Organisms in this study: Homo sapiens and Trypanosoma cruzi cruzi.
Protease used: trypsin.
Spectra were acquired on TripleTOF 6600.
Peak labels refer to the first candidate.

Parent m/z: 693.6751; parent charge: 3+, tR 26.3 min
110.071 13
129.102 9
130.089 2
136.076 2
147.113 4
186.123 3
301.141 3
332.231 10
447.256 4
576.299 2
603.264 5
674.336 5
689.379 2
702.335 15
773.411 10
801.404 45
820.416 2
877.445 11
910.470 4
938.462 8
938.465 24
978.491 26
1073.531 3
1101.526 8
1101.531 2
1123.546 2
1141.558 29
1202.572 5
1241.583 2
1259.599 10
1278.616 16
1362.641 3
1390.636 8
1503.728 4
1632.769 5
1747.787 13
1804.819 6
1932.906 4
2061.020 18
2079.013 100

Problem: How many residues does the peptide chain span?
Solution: Length: 18 residues.

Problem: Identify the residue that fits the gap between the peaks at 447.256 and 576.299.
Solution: Gap 129.043: glutamate (E), residue mass 129.043.

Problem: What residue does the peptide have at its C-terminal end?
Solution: The residue is lysine (K).

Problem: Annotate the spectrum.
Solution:
- 110.071: imm(H)
- 129.102: y1-H2O+
- 136.076: imm(Y)
- 147.113: y1+
- 186.123: internal GK
- 332.231: y3+
- 447.256: y4+
- 576.299: y5+
- 603.264: b5+
- 674.336: a6+
- 689.379: y6+
- 702.335: b6+
- 773.411: a7+
- 801.404: b7+
- 820.416: y7+
- 877.445: y8+
- 910.470: a8+
- 938.462: b8+
- 978.491: y9+
- 1073.531: a9+
- 1101.526: b9+
- 1123.546: y10-H2O+
- 1141.558: y10+
- 1202.572: b10+
- 1241.583: b11-H2O+
- 1259.599: b11+
- 1278.616: y11+
- 1362.641: a12+
- 1390.636: b12+
- 1503.728: b13+
- 1632.769: b14+
- 1747.787: b15+
- 1804.819: b16+
- 1932.906: b17+
- 2079.013: prec+

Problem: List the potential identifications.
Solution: RGQTC(cam)VVHYTGMLEDGKK
Conf.: high

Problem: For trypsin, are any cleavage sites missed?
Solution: Count: 2. Location: after R1 and K17.